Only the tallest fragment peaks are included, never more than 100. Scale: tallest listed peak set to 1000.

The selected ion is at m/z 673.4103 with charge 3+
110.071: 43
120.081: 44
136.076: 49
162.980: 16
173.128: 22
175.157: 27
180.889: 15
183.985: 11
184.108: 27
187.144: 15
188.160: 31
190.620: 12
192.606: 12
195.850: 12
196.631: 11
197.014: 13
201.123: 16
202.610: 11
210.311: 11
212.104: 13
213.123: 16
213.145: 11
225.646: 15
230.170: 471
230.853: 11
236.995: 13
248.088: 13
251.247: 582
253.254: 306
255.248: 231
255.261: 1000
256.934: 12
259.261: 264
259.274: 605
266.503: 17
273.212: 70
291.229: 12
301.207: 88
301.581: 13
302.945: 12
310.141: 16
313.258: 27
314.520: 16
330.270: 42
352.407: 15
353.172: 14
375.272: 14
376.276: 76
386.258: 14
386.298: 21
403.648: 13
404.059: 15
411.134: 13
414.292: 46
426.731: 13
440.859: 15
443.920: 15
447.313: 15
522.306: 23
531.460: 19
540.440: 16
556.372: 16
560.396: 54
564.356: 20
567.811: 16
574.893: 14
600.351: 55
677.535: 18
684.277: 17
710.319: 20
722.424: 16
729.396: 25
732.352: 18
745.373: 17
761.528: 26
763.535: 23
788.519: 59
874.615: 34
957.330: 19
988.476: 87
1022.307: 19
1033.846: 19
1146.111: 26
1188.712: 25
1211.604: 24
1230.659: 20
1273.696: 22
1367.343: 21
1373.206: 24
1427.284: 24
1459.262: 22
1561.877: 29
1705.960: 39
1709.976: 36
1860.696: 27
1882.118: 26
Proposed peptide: [+229.1629]-ALADEGSDIK[+229.1629]LAK[+229.1629] (confidence 0.90)
Molecular formula: C81[13C]12H159N18[15N]3O27
Precursor error: +3.1 ppm
Explained intensity: 18%
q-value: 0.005
Residues the ladder does not order: A3-D4, G6-D8, I9-K10
Fragment matches:
230.170  tag ion
273.212  a1
301.207  b1
376.276  y1
386.298  a2
414.292  b2
447.313  y2
560.396  y3
600.351  b4
729.396  b5
988.476  b8

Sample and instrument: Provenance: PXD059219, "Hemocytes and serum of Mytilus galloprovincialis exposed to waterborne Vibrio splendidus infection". Organism(s): Mytilus galloprovincialis. The sample: run type: fraction series; material: hemocytes; tmt mix: 5 control and 5 Vibrio splendidus infected pools; fraction: high pH fraction 5. The enzyme used for digestion was trypsin. Acquisition was done on LTQ Orbitrap Elite.